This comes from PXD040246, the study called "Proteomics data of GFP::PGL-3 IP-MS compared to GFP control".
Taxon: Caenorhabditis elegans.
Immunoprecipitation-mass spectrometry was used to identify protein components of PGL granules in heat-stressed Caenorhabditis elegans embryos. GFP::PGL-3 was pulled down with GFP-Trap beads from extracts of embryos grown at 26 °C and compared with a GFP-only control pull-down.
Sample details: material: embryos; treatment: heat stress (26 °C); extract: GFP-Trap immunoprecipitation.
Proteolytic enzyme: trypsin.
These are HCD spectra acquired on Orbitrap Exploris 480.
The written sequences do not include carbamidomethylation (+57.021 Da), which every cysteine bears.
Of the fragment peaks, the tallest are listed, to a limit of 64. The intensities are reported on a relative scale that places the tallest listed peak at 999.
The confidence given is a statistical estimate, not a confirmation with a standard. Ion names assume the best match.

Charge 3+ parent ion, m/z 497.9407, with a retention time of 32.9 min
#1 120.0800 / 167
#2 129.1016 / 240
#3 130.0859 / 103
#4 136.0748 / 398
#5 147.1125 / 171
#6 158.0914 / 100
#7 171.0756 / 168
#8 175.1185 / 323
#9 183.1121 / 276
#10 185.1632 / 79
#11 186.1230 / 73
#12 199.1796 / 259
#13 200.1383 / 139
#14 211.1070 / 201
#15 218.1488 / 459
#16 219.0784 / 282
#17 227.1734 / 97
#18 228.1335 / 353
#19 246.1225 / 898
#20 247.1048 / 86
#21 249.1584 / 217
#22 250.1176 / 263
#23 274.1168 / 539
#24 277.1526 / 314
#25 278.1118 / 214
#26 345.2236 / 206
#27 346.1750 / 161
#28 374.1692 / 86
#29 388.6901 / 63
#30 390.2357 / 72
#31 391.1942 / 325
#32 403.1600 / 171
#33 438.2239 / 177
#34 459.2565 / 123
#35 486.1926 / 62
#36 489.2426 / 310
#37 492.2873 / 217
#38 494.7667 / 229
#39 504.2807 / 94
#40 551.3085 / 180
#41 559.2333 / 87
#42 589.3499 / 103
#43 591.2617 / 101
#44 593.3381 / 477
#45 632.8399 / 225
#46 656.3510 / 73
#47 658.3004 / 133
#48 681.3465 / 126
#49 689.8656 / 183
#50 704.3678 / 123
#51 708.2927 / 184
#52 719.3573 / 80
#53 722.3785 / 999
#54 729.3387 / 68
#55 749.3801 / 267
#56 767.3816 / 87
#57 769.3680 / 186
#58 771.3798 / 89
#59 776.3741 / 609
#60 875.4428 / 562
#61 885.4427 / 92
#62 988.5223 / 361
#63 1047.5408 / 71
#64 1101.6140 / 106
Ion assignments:
  147.1125 y1
  218.1488 y2
  591.2617 y5
  719.3573 y6
  776.3741 y7
  388.6901 y7(2+)
  875.4428 y8
  438.2239 y8(2+)
  988.5223 y9
  494.7667 y9(2+)
  1101.6140 y10
  551.3085 y10(2+)
  632.8399 y11(2+)
  689.8656 y12(2+)
  228.1335 b2
  391.1942 b3
  504.2807 b4
  129.1016 y1-18
  130.0859 y1-17
  681.3465 y12-17(2+)
  211.1070 b2-17
  374.1692 b3-17
  200.1383 a2
  390.2357 internal-YLI
  136.0748 imm. Y
Peptide: LNYLIVGKEEDAK
ID confidence: confident
Mods: none; Elemental formula: C67H110N16O22; Mass error: +1.5 ppm; Matched intensity: 40%; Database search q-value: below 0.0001; From protein: Structural maintenance of chromosomes protein 4 (smc-4, Q20060); Residues the ladder does not order: E9-D11